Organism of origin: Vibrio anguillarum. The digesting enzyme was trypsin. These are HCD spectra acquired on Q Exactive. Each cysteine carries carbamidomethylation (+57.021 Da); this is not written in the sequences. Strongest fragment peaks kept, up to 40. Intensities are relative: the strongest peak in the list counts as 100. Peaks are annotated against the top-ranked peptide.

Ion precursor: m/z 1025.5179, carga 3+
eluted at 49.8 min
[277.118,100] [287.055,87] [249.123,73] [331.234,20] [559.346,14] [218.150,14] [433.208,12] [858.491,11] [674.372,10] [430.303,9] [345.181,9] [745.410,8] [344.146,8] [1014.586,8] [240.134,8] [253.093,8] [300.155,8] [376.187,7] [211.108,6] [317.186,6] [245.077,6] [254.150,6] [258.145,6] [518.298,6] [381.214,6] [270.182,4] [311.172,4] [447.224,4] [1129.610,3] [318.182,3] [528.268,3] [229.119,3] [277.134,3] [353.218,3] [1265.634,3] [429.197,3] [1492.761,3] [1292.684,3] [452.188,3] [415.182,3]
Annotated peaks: 218.15 (y2 +AK), 331.23 (y3 +L), 430.30 (y4 +V), 559.35 (y5 +E), 674.37 (y6 +D), 745.41 (y7 +A), 858.49 (y8 +L), 1014.59 (y10 +GV), 1129.61 (y11 +D), 1292.68 (y12 +Y), 277.12 (b2 +FE), 376.19 (b3 +V), 433.21 (b4 +G), 249.12 (a2), 211.11 (int(EV-18)), 229.12 (int(EV)), 240.13 (int(GLS-18)), 245.08 (int(DE)), 253.09 (int(HD)), 258.15 (int(GLS)), 270.18 (int(VGL)), 300.16 (int(LAD)), 344.15 (int(DEV)), 415.18 (int(ADEV)), 429.20 (int(LADE)), 452.19 (int(HDAQ))
Best hit: FEVGLSAITDVHDAQAQYDGVLADEVLAK
How sure: 0.90
Not ruled out: none close
Modifications: none | Formula: C136H212N34O47 | Calculated mass: 3073.5244 Da | Precursor mass error: +2.4 ppm | Share of listed intensity explained: 71% | Cleavages seen: 13 of 28 | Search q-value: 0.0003 | Source protein: Outer membrane protein TolC (tolC, A0AAW4AV72) | Protein's organism: Vibrio anguillarum | Neutral mass: 3073.532 Da | Order not shown by the fragments: F1-E2, L5-Q17, G20-V21, A28-K29